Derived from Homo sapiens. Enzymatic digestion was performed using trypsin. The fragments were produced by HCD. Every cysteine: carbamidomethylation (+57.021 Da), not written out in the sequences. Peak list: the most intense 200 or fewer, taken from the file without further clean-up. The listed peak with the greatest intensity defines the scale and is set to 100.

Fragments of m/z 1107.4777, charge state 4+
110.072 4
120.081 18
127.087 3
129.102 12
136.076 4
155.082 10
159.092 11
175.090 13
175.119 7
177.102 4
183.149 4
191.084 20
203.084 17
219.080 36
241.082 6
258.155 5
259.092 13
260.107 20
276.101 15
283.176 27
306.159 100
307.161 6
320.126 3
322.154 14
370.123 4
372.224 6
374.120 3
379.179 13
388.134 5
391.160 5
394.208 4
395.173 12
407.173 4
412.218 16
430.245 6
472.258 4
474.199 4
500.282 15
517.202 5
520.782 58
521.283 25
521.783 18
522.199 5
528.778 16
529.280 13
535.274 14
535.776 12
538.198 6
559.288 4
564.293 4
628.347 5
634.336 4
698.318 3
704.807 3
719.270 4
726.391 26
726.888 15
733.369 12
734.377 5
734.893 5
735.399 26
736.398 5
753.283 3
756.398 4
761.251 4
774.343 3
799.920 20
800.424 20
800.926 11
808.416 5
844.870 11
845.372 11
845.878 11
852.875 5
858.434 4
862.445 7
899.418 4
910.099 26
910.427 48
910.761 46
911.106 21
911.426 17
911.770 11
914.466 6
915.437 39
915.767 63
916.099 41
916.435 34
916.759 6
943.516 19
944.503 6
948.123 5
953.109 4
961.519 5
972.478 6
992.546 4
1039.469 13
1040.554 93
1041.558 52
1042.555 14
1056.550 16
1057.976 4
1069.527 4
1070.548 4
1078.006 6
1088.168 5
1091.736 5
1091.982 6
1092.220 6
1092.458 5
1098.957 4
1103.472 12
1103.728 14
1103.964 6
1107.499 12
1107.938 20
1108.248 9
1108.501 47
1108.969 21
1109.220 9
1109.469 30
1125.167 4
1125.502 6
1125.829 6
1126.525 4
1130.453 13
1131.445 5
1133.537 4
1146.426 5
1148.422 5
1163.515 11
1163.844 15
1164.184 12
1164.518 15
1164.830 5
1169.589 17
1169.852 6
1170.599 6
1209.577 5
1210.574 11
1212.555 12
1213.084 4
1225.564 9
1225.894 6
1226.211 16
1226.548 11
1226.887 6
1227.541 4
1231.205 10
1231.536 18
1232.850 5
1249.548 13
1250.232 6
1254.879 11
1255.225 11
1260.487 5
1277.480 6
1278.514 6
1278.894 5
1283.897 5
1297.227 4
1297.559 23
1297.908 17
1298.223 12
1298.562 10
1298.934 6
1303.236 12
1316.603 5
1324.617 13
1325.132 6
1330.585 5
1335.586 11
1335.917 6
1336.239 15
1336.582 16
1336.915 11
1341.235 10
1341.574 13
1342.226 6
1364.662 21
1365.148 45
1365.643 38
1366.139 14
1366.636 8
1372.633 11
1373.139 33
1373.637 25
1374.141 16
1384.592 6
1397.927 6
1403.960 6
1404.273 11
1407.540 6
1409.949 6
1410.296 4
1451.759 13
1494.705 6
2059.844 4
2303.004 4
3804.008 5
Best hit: M[+15.9949]AGFDGSAWDEEEEEPPDHQYYNDFPGKEPPLGGVVDMR
How sure: 90%
Next best: none
Chemical formula: C194H272N48O68S2 | Calculated mass: 4425.8743 Da | Bonds covered: 19 of 38 | Protein: SHC-transforming protein 1 (SHC1, P29353) | Order not fixed by the main ion series: M1-A2, G6-A8, P16-Y22, N23-D24, P26-K28, P31-L32, G33-V35, V36-D37
Ion assignments: 306.16 y2, 1040.55 y10, 520.78 y10^2, 1041.56 y10+i, 910.43 y24^3+i, 910.76 y24^3+2i, 219.08 b2, 283.18 int. PGK, 910.10 y24^3, 726.39 y14^2, 521.28 y10^2+i, 1364.66 y24^2, 191.08 a2, 800.42 y15^2+i, 799.92 y15^2, 943.52 y9, 521.78 y10^2+2i, 120.08 imm F, 1169.59 y11, 412.22 int. PGKE, 1164.52 y30^3+3i, 726.89 y14^2+i, 276.10 b3, 1163.84 y30^3+i, 1042.56 y10+2i, 1451.76 y14, 733.37 y7, 1303.24 b35^3, 1164.18 y30^3+2i, 1335.59 y35^3, 800.93 y15^2+2i, 1163.52 y30^3, 159.09 imm W, 155.08 b2-CH4SO, 175.12 y1, 1125.50 y29^3+i, 914.47 y17^2, 1384.59 y36^3, 430.25 int. FPGK, 1335.92 y35^3+i, 1170.60 y11+i, 538.20 b5, 1125.83 y29^3+2i, 307.16 y2+i, 734.38 y7+i, 388.13 int. EEE, 391.16 int. AGFD, 1125.17 y29^3, 953.11 y25^3, 110.07 imm H, 474.20 b5-CH4SO, 1297.23 y34^3, 472.26 y9^2, 136.08 imm Y, 370.12 int. EEE-H2O, 753.28 b8, 374.12 int. DEE, 320.13 int. GFD